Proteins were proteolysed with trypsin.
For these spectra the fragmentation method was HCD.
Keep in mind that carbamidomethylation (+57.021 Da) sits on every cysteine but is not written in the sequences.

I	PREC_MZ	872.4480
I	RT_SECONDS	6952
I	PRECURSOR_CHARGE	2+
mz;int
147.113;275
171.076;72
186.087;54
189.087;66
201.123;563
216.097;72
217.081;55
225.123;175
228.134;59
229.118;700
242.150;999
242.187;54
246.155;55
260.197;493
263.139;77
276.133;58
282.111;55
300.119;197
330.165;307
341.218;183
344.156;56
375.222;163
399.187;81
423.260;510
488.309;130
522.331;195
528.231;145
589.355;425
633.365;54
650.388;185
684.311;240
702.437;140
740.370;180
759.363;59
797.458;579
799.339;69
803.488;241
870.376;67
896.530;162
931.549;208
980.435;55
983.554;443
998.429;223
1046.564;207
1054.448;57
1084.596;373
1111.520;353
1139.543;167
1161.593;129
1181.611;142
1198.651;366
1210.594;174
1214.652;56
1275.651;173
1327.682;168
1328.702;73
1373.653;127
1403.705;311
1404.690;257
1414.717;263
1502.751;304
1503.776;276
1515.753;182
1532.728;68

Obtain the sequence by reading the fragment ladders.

Precursor m/z 872.4480, charge 2+, neutral mass 1742.881 Da.

y ions: C-terminus first, starting mass water plus a proton (19.018):
y1 147.113: +128.095 = K
y2 260.197: +113.084 = L/I
y3 423.260: +163.063 = Y
y4 522.331: +99.071 = V
y5 650.388: +128.057 = Q
y6 797.458: +147.070 = F
y7 896.530: +99.072 = V
y8 983.554: +87.024 = S
y9 1084.596: +101.042 = T
y10 1198.651: +114.055 = N
y11 1327.682: +129.031 = E
y12 1414.717: +87.035 = S
y13 1515.753: +101.036 = T
Final y -> MH+: 228.14 = a gap, not read here

b-ion series, N-terminus onward, starting at 1.007 (a proton):
b2 229.118: +228.111 = a gap that may be D + L/I, or E + V, or M + P (this step gives no order)
b3 330.165: +101.047 = T

Partial sequence: <gap 228.111>TSENTSVFQVYLK. L is written for L/I.

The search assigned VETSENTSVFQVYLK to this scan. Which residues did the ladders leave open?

VE accounts for the 228.111 gap (calc. 228.111).
Calculated mass 1742.873 Da; observed 1742.881 Da.

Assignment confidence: 99%
Ions assigned: 229.12 [b2] | 797.46 [y6] | 201.12 [a2] | 423.26 [y3] | 260.20 [y2] | 983.55 [y8] | 1084.60 [y9] | 1198.65 [y10] | 330.17 [b3] | 147.11 [y1] | 1414.72 [y12] | 522.33 [y4] | 650.39 [y5] | 1515.75 [y13] | 1327.68 [y11] | 896.53 [y7] | 528.23 [b5-H2O] | 1181.61 [y10-NH3] | 399.19 [b4-H2O] | 263.14 [VY internal] | 171.08 [TS-H2O internal] | 216.10 [NT internal] | 189.09 [TS internal] | 228.13 [QV internal] | 276.13 [FQ internal] | 217.08 [SE internal] | 242.19 [y2-H2O] | 633.37 [y5-NH3]